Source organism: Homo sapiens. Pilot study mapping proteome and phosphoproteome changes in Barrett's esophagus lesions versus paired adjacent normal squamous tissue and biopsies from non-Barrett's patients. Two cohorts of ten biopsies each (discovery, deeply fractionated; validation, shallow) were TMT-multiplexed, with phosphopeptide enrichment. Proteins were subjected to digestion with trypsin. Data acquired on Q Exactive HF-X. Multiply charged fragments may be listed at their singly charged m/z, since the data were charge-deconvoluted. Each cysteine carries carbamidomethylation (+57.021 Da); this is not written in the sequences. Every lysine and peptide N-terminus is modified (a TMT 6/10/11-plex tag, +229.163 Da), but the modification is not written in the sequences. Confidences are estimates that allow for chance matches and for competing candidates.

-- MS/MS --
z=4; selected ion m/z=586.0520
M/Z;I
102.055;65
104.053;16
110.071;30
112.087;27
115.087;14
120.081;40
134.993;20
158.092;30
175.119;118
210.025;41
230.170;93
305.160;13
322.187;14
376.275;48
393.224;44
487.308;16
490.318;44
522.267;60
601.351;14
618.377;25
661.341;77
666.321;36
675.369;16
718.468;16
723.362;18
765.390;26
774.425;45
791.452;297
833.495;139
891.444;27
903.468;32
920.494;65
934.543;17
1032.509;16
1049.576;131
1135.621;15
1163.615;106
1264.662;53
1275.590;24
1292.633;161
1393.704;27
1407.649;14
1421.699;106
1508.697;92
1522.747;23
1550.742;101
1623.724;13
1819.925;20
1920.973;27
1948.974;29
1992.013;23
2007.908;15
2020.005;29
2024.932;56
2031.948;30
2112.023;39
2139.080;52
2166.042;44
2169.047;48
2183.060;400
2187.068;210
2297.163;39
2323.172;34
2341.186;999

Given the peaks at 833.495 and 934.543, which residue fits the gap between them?
Here the gap is 101.048, a match for threonine (T) with its residue mass of 101.048.

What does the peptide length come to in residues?
It has 15 residues.

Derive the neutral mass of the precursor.
2340.179 Da, found by subtracting 1.00728 from the m/z and multiplying the difference by 4.

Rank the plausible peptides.
MKDTDNEEEIREAFR [0.99]

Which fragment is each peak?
{"imm(E)": 102.055, "imm(M)": 104.053, "imm(R-NH3)": 112.087, "imm(F)": 120.081, "y1-NH3": 158.092, "y1": 175.119, "whole tag": 230.170, "y2-NH3": 305.160, "y2": 322.187, "y3": 393.224, "y4": 522.267, "y5-NH3": 661.341, "b2": 718.468, "y6-NH3": 774.425, "y6": 791.452, "b3": 833.495, "y7-NH3": 903.468, "y7": 920.494, "b4": 934.543, "y8-NH3": 1032.509, "b5": 1049.576, "a6": 1135.621, "b6": 1163.615, "y10-NH3": 1275.590, "a8": 1393.704, "y11": 1407.649, "b8": 1421.699, "y12": 1508.697, "a9": 1522.747, "b9": 1550.742, "y13": 1623.724, "b11": 1819.925, "a12": 1920.973, "b12": 1948.974, "a13": 1992.013, "b13": 2020.005, "parent": 2341.186}

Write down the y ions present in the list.
y1, y2, y3, y4, y6, y7, y11, y12 and y13.

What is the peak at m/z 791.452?
m/z 791.452 represents y6, namely the last 6 residues (IREAFR), charge 1+.

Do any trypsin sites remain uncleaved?
Missed cleavage count: 2; located after K2 and R11.

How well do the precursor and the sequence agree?
Computed m/z 586.0519, giving +0.1 ppm error.